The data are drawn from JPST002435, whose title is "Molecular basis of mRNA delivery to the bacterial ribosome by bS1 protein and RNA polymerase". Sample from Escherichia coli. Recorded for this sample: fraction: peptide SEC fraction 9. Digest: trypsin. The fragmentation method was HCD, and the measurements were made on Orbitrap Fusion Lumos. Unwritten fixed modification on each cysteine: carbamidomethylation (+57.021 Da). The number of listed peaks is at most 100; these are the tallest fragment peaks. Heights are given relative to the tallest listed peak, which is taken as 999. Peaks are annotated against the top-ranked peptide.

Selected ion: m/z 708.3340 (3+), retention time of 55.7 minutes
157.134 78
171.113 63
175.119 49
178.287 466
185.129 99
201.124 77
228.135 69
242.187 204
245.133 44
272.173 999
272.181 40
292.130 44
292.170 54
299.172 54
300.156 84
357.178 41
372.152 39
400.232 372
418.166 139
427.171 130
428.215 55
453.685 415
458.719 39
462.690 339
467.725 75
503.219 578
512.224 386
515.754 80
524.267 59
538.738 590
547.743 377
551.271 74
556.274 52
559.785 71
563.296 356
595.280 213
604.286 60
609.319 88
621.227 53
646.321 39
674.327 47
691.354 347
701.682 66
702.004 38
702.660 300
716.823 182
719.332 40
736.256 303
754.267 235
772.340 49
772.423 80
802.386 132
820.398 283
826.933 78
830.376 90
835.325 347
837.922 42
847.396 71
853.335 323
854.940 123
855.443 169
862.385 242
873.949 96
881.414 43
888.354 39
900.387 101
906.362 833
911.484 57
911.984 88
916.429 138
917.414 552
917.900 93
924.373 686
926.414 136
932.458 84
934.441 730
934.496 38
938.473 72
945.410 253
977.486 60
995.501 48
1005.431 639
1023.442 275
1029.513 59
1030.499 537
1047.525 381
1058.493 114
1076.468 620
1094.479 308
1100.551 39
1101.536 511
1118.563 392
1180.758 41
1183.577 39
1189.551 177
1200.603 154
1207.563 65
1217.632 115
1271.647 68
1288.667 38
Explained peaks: none made
Putative IDs: no confident match